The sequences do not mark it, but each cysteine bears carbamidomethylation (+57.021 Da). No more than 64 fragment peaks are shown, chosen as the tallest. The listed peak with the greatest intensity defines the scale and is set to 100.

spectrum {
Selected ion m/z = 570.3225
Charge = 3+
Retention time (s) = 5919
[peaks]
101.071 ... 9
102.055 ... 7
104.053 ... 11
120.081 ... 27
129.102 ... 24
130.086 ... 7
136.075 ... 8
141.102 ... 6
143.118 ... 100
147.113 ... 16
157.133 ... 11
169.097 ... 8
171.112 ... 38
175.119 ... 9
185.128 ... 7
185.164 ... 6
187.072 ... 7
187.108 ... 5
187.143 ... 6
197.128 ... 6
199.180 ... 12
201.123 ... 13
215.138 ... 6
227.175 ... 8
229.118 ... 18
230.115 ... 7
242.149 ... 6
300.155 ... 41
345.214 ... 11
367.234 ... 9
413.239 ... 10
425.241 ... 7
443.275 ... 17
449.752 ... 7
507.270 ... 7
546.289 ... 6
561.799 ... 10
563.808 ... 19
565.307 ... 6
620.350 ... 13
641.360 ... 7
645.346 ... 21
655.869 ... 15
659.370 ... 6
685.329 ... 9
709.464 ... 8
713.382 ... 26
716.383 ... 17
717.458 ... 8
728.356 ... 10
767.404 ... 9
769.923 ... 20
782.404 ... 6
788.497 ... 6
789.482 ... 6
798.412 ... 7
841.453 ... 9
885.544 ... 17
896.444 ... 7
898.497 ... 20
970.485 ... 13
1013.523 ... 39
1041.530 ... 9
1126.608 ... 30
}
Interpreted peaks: 147.113 y1 +K, 345.214 y3 +PT, 659.370 y6 +DKA, 898.497 y9 +GS[-18.0106]I, 449.752 y9++, 1013.523 y10 +D, 507.270 y10++, 1126.608 y11 +L, 563.808 y11++, 620.350 y12++ +I, 655.869 y13++ +A, 713.382 y14++ +D, 769.923 y15++ +I, 171.112 b2 +GI, 129.102 y1-H2O, 130.086 y1-NH3, 641.360 y6-H2O, 143.118 a2, 141.102 internal AP-CO, 157.133 internal AI-CO, 169.097 internal AP, 185.128 internal AI, 187.072 internal DA, 199.180 internal II-CO, 201.123 internal ID-CO, 227.175 internal II, 229.118 internal ID, 300.155 internal IDA, 413.239 internal IIDA
Proposed peptides:
1) GIIDAILDGS[-18.0106]IDKAPTK [moderate]
2) GIIDAILDGSID[-18.0106]KAPTK [very weak]
Localization is not certain.

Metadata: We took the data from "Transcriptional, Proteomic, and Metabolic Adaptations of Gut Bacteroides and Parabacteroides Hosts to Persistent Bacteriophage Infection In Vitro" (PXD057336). Digest: trypsin. For these measurements the instrument was Orbitrap Exploris 480 and fragmentation was done by HCD.